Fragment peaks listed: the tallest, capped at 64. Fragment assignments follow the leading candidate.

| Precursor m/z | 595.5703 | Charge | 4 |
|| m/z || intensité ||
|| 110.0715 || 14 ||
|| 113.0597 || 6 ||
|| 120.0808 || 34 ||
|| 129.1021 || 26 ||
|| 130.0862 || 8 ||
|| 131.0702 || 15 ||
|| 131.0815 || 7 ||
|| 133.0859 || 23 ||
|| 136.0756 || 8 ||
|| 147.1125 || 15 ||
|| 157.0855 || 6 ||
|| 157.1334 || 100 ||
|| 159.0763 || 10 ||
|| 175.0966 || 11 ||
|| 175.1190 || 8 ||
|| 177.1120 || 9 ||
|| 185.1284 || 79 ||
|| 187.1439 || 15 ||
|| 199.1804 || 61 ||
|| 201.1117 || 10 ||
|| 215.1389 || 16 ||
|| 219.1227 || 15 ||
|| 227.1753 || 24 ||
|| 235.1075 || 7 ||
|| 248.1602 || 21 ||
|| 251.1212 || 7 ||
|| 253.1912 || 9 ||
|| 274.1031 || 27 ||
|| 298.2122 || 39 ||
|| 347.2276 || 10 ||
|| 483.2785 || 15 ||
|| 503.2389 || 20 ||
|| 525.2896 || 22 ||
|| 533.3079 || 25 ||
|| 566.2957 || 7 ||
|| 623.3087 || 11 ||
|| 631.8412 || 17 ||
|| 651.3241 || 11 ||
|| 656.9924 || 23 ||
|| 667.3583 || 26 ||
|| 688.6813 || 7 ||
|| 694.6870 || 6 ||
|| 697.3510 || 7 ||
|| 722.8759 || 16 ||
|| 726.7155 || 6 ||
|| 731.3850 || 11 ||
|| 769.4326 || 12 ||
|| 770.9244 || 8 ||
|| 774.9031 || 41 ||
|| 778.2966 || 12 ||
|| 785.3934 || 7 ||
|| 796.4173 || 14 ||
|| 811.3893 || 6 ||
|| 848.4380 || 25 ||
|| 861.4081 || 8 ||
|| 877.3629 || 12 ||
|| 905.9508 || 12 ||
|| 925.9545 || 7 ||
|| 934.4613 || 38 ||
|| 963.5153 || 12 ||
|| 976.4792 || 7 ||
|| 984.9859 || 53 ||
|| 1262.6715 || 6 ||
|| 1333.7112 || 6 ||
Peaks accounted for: 147.1125 (y1) | 248.1602 (y2) | 347.2276 (y3) | 533.3079 (y4) | 769.4326 (y6) | 963.5153 (y8) | 1262.6715 (y11) | 631.8412 (y11(2+)) | 1333.7112 (y12) | 667.3583 (y12(2+)) | 731.3850 (y13(2+)) | 774.9031 (y14(2+)) | 848.4380 (y15(2+)) | 905.9508 (y16(2+)) | 934.4613 (y17(2+)) | 623.3087 (y17(3+)) | 984.9859 (y18(2+)) | 656.9924 (y18(3+)) | 694.6870 (y19(3+)) | 185.1284 (b2) | 298.2122 (b3) | 129.1021 (y1-H2O) | 130.0862 (y1-NH3) | 722.8759 (y13-NH3(2+)) | 925.9545 (y17-NH3(2+)) | 976.4792 (y18-NH3(2+)) | 157.1334 (a2) | 131.0815 (int(TG-CO)) | 159.0763 (int(TG)) | 187.1439 (int(LT-CO)) | 199.1804 (int(LL-CO)) | 215.1389 (int(LT)) | 227.1753 (int(LL)) | 235.1075 (int(FS)) | 274.1031 (int(TGD)) | 110.0715 (immonium H) | 120.0808 (immonium F)
Leading candidate: ALLLTGDFSQAGNKGHHVWVTK (0.99)
Elemental formula: C108H167N31O30
Error: +1.1 ppm
Explained intensity: 75%
Bond coverage: 16 of 21
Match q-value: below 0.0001
Species: Homo sapiens
Residues whose order the peaks leave open: A1-L2, G12-K14, G15-H16, H17-V18

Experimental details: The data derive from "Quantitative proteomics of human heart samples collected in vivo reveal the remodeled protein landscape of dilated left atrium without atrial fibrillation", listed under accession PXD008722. Sample organism: Homo sapiens. Sample conditions: material: right atrium biopsy; clinical group: mitral valve regurgitation; fraction: 6. Digestion of the proteins employed trypsin. The fragmentation method was HCD, and the measurements were made on Q Exactive.